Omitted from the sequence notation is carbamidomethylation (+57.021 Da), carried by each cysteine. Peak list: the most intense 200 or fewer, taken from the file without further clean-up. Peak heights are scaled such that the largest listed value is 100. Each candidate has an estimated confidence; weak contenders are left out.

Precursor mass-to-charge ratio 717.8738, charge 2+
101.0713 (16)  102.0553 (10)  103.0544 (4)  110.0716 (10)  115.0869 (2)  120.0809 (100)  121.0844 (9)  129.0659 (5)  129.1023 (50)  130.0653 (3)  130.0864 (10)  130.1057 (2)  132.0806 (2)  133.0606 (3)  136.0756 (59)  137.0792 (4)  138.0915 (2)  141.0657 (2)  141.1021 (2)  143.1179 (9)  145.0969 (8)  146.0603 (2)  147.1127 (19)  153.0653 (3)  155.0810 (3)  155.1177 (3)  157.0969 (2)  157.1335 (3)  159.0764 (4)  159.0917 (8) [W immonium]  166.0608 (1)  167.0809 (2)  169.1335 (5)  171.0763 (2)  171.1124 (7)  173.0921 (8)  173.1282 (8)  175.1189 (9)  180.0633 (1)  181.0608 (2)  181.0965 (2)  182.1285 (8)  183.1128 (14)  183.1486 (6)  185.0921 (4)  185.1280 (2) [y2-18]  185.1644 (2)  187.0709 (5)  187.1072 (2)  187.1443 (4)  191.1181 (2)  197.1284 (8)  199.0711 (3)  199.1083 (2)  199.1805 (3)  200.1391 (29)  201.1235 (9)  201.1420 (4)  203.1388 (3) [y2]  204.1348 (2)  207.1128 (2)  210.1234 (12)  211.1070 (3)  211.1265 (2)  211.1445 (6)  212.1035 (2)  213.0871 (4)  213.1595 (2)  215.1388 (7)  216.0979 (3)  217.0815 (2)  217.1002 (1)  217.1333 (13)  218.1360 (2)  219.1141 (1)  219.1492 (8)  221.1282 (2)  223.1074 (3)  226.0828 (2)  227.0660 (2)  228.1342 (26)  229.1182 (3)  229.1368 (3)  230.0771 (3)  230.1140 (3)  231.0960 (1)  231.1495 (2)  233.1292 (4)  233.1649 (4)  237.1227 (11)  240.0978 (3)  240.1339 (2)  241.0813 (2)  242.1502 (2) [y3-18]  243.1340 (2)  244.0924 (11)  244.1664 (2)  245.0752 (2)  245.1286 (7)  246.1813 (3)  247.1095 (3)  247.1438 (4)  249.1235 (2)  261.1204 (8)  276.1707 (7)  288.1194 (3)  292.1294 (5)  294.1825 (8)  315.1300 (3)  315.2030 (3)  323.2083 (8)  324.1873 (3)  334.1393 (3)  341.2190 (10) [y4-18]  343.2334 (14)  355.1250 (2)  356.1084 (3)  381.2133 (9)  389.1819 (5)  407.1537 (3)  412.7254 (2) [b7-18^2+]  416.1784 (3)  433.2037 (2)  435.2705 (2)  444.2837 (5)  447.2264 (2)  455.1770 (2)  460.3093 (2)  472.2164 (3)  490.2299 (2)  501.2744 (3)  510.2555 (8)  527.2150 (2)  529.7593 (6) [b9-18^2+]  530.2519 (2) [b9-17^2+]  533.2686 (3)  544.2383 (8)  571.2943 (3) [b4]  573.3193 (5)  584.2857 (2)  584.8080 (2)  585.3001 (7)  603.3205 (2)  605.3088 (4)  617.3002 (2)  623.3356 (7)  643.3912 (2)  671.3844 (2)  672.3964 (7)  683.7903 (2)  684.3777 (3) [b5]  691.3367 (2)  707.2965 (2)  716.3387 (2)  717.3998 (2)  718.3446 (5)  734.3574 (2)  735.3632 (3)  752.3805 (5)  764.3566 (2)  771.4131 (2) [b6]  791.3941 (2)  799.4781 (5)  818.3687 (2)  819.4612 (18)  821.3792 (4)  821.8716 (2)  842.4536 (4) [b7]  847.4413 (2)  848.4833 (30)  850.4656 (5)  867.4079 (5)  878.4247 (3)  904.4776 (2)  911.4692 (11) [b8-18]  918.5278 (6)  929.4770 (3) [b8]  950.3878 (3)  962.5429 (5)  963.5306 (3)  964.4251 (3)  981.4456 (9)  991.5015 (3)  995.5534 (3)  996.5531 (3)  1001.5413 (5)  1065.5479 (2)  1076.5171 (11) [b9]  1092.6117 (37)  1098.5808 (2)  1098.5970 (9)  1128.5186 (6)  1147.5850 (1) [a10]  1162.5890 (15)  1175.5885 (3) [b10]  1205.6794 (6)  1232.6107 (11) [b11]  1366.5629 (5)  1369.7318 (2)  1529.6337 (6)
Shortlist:
  RLWDLSASM[+15.9949]VGLA - 0.90
Modified residues: oxidation on M9; Mass error: -0.4 ppm; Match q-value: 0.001; Measured neutral mass: 1433.733 Da; Residues whose order the peaks leave open: R1-D4, L12-A13

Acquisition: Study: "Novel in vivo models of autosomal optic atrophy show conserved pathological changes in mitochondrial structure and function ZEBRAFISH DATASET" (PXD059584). Source species: Danio rerio. Recorded for this sample: material: larval heads. Cleaved with trypsin. Recorded on Q Exactive. The peak lists were processed by MaxQuant, which moves fragments of known charge to their 1+ m/z.